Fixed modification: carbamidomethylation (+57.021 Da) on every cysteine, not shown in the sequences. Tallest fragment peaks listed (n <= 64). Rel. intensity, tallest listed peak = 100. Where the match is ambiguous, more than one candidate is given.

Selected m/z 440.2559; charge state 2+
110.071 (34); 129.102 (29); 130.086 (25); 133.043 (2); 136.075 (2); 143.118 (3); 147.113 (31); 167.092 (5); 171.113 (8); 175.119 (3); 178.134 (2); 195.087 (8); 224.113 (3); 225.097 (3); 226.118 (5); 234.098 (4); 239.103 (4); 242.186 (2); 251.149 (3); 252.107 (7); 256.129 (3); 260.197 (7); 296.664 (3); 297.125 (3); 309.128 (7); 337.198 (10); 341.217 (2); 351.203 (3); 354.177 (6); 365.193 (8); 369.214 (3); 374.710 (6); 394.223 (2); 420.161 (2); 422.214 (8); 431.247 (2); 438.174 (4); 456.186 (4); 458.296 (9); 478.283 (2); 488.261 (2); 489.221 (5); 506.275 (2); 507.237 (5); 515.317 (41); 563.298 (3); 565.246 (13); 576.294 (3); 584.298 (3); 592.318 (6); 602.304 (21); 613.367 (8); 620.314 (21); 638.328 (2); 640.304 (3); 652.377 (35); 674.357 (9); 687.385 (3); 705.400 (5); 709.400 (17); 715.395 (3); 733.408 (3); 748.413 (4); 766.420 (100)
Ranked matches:
1) IGGHGPTLK [99%]
Molecular formula: C39H66N12O11; Theoretical neutral mass: 878.4974 Da; Error: -0.2 ppm; Measured neutral mass: 878.497 Da; Order taken from the database: P6-T7
Peak assignments: 110.071 -> imm. H, 129.102 -> y1-H2O, 130.086 -> y1-NH3, 143.118 -> a2, 147.113 -> y1, 167.092 -> int(GH-CO), 171.113 -> b2, 195.087 -> int(GH), 242.186 -> y2-H2O, 252.107 -> int(GGH), 256.129 -> int(GPT), 260.197 -> y2, 309.128 -> int(GGHG), 337.198 -> a4, 365.193 -> b4, 369.214 -> int(GPTL), 374.710 -> y8-H2O^2, 422.214 -> b5, 431.247 -> parent-H2O^2, 458.296 -> y4, 515.317 -> y5, 592.318 -> a7, 602.304 -> b7-H2O, 620.314 -> b7, 652.377 -> y6, 709.400 -> y7, 715.395 -> b8-H2O, 748.413 -> y8-H2O, 766.420 -> y8

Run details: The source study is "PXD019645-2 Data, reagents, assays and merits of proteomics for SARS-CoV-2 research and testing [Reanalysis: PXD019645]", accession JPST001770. Enzyme used for proteolysis: trypsin. Acquisition was done on Orbitrap Fusion Lumos.